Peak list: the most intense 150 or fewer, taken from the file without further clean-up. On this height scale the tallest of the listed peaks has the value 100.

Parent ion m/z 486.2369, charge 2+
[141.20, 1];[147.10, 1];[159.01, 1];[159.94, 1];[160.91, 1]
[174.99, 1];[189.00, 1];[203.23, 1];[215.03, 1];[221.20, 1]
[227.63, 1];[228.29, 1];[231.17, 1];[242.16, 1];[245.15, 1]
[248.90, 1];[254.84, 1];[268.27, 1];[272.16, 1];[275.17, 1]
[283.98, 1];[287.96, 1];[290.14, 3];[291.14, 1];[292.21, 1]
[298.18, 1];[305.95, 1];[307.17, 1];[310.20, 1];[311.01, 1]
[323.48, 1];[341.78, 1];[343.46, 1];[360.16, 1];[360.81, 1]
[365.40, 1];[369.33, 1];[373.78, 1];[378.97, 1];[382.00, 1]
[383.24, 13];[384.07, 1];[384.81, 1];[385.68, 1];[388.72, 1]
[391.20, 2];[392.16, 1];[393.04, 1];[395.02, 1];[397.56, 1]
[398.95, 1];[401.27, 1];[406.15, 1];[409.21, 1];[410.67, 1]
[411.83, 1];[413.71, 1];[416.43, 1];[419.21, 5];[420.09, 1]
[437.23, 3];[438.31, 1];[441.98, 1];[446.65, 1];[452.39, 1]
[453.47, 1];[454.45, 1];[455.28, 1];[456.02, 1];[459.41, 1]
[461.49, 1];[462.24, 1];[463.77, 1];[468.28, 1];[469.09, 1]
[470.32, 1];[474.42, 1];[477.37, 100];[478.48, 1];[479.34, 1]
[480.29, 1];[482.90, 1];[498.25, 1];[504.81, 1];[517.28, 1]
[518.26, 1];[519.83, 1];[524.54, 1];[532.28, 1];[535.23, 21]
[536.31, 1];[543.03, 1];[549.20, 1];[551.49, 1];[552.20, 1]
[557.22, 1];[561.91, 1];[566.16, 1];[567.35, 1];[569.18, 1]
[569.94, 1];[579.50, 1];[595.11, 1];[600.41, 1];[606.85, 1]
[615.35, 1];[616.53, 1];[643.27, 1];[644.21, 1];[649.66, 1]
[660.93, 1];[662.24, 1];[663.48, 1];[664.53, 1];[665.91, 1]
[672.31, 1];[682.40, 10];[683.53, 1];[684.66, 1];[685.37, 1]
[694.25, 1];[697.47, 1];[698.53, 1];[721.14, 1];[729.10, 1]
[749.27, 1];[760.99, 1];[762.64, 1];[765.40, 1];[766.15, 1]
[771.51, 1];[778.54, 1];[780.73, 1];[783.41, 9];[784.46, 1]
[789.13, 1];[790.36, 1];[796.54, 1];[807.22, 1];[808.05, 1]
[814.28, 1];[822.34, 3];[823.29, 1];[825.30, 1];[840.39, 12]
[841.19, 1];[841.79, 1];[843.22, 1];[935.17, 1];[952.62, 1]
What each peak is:
- b3, 290.14
- y6-H2O++, 383.24
- b4-H2O, 419.21
- b4-H2O isotope, 420.09
- b4, 437.23
- b4 isotope, 438.31
- precursor-H2O++, 477.37
- y4, 535.23
- y4 isotope, 536.31
- y5, 682.40
- y5 isotope, 683.53
- y6, 783.41
- y6 isotope, 784.46
- y7-H2O, 822.34
- y7-H2O isotope, 823.29
- y7, 840.39
- y7 isotope, 841.19
Plausible peptides:
- MGTFPQYK, probability 0.99
PTMs: none | Elemental formula: C45H66N10O12S | Protein match: Aldehyde-alcohol dehydrogenase (adhE, A0A136WFY6) | Location: 777-784 | Neutral mass: 970.459 Da

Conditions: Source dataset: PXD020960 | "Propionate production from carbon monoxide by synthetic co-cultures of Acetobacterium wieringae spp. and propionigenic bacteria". Species in the dataset: Acetobacterium wieringae and Anaerotignum neopropionicum DSM 3847. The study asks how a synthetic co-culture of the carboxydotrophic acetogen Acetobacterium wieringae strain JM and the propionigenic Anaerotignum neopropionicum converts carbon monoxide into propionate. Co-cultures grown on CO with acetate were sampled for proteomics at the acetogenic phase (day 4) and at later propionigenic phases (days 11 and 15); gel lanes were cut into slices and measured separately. Cell pellets lysed in SDS buffer with sonication; 60 µg protein run shortly on SDS-PAGE, lane cut into four slices, reduced, alkylated, in-gel trypsin digested, C18 cleanup; nanoLC C18 reversed phase, LTQ-Orbitrap XL positive mode, data-dependent CID MS/MS, label-free quantitation. Conditions of this sample: strain: Acetobacterium wieringae strain JM + Anaerotignum neopropionicum DSM 3847; material: cell pellet; treatment: carbon monoxide with 20 mM acetate; medium: basal medium with 1 mM formate, 0.1 g/L yeast extract, 20 mM acetate, CO/N2/CO2 (50:30:20) headspace; time: day 4; extract: SDS lysate, in-gel trypsin digest; fraction: gel slice 1. Peptides were produced with trypsin as the protease. Fragmentation | CID. Fragment m/z values are accurate only to about 0.5.